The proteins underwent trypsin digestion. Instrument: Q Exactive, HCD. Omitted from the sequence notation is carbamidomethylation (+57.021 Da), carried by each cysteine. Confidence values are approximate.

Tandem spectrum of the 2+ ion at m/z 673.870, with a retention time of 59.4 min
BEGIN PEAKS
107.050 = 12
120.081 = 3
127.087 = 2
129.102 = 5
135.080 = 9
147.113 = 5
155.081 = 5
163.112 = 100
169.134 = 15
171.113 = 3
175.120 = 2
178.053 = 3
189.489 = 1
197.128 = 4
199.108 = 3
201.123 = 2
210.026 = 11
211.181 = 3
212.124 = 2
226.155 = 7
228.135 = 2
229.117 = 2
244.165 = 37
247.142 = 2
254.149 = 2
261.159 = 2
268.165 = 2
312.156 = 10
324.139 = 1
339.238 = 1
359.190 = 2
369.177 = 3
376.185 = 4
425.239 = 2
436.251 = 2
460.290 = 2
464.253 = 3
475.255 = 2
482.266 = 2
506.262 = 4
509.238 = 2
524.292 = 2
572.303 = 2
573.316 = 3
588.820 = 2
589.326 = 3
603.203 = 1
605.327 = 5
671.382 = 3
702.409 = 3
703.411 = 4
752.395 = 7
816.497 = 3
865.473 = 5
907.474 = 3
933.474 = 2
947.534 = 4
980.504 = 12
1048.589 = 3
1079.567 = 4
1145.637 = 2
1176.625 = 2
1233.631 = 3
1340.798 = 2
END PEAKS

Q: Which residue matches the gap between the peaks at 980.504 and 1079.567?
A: The residue matching the gap of 99.063 is valine (V), residue mass 99.068.

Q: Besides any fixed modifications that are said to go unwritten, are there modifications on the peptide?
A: None to report.

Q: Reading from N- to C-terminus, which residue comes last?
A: K, that is, lysine.

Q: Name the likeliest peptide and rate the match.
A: LGPVDLFVFDPK (very high)

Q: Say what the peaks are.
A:
120.081 imm. F
129.102 y(1)-H2O
147.113 y(1)
171.113 b(2)
226.155 y(2)-H2O
244.165 y(2)
254.149 GPV internal
268.165 b(3)
312.156 PVD internal
359.190 y(3)
369.177 GPVD internal
376.185 DLF internal
425.239 PVDL internal
464.253 b(5)-H2O
475.255 VDLF internal
482.266 b(5)
506.262 y(4)
509.238 FVFD internal
572.303 PVDLF internal
588.820 y(10)(2+)
589.326 y(10)(2+) iso1
605.327 y(5)
752.395 y(6)
865.473 y(7)
980.504 y(8)
1079.567 y(9)
1176.625 y(10)
1233.631 y(11)

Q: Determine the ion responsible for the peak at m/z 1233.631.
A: The peak at m/z 1233.631 is assigned to y(11), which represents the last 11 residues (GPVDLFVFDPK), charge 1+.